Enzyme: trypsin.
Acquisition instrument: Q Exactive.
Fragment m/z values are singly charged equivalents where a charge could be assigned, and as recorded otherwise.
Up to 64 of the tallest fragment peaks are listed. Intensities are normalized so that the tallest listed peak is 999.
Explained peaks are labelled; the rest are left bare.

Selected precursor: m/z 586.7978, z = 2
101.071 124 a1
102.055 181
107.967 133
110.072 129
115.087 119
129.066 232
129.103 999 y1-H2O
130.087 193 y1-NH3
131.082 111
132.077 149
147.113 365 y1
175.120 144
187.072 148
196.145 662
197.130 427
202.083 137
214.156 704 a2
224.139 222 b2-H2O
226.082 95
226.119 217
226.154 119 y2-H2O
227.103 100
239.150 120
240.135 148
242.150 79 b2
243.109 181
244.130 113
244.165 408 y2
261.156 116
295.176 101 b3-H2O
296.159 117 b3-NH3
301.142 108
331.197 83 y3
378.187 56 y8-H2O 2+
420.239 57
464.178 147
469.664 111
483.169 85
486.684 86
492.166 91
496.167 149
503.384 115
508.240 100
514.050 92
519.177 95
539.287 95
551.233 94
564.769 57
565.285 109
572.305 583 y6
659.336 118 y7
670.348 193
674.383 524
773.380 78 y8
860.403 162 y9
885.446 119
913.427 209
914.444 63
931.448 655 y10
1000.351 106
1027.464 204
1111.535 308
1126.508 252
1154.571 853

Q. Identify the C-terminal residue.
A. Lysine, symbol K.

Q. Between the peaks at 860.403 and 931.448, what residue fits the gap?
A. Gap: 71.045 | Match: alanine (A) | Residue mass: 71.037

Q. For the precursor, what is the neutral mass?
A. The value is 1171.581 Da, the product of (m/z − 1.00728) and 2.

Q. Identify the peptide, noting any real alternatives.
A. {"QIASNSPGSSPK": 0.99}

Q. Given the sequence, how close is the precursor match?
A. The calculated m/z is 586.7989, so the error is -1.9 ppm.

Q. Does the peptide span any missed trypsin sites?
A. The peptide contains none.

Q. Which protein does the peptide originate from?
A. Protein TANC1 (TANC1, Q9C0D5), residues 439 to 450.

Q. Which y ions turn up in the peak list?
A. y1, y2, y3, y6, y7, y8, y9 and y10.